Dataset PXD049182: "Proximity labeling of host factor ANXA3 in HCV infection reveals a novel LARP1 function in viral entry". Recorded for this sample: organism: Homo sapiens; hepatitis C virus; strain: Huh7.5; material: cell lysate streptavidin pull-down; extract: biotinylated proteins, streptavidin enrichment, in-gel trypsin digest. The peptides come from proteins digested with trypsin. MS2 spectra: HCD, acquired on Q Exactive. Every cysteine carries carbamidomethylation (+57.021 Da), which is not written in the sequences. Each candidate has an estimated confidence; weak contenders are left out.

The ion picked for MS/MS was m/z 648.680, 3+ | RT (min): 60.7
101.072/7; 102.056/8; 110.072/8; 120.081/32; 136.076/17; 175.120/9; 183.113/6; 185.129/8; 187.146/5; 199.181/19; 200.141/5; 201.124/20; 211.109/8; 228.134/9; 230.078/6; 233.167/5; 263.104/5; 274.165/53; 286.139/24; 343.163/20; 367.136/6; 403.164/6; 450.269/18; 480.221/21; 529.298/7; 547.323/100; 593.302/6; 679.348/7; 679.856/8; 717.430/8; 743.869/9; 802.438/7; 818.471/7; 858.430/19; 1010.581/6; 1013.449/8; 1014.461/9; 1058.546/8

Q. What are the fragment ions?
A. 547.32 (y5) | 274.17 (y5(2+)) | 120.08 (immonium F) | 480.22 (b4) | 450.27 (y4) | 717.43 (y7) | 110.07 (immonium H) | 185.13 (y1) | 818.47 (y8) | 367.14 (b3) | 230.08 (b2) | 593.30 (b5) | 263.10 (FD internal)

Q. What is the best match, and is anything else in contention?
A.
1. DNHLLGTFDLTGIPPAPR[Label:13C(6)15N(4)] 99%

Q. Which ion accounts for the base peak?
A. Peak m/z 547.323 -> y5: the last 5 residues (PPAPR), charge 1+.